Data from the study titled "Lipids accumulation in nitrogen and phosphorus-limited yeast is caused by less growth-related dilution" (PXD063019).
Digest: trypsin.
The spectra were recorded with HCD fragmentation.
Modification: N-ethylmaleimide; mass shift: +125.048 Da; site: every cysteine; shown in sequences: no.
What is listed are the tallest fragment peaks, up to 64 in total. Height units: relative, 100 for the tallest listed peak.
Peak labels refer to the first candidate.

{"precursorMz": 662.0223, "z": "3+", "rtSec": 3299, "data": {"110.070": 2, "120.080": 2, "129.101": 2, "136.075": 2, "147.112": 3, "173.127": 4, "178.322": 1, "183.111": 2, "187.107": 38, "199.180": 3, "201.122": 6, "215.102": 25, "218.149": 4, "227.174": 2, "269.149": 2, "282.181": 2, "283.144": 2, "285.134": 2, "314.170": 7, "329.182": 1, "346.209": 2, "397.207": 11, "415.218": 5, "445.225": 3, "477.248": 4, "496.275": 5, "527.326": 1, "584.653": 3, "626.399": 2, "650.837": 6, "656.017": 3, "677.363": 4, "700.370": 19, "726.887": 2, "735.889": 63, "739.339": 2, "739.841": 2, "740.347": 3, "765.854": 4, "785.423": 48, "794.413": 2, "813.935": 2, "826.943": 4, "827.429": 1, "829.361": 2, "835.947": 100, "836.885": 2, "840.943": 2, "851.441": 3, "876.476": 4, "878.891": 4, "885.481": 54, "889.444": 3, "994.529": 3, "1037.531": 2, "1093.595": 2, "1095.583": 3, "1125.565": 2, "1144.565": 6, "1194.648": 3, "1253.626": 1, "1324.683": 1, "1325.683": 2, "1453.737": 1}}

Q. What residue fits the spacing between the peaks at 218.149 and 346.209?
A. The spacing of 128.060 matches glutamine (Q), whose residue mass is 128.059.

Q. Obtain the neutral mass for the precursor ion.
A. That works out to 1983.045 Da: (m/z − 1.00728) × 3.

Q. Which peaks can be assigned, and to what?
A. 147.11: y1 +K | 218.15: y2 +A | 346.21: y3 +Q | 477.25: y4 +M | 677.36: y6 +TV | 889.44: y8 +PD | 445.23: y8^2 | 1144.57: y11 +PGT | 650.84: y12^2 +R | 700.37: y13^2 +V | 735.89: y14^2 +A | 785.42: y15^2 +V | 835.95: y16^2 +T | 885.48: y17^2 +V | 215.10: b2 +DV | 314.17: b3 +V | 415.22: b4 +T | 129.10: y1-H2O | 201.12: y2-NH3 | 329.18: y3-NH3 | 1453.74: y14-NH3 | 726.89: y14-H2O^2 | 826.94: y16-H2O^2 | 827.43: y16-NH3^2 | 876.48: y17-H2O^2 | 397.21: b4-H2O | 496.28: b5-H2O | 187.11: a2 | 656.02: parent-H2O^3

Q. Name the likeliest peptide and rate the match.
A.
#1 DVVTVAVRPGTPDTVMQAK 99%

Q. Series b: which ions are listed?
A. b2, b3 and b4.

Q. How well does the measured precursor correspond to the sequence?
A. The calculated m/z comes out at 662.0226, for an error of -0.4 ppm.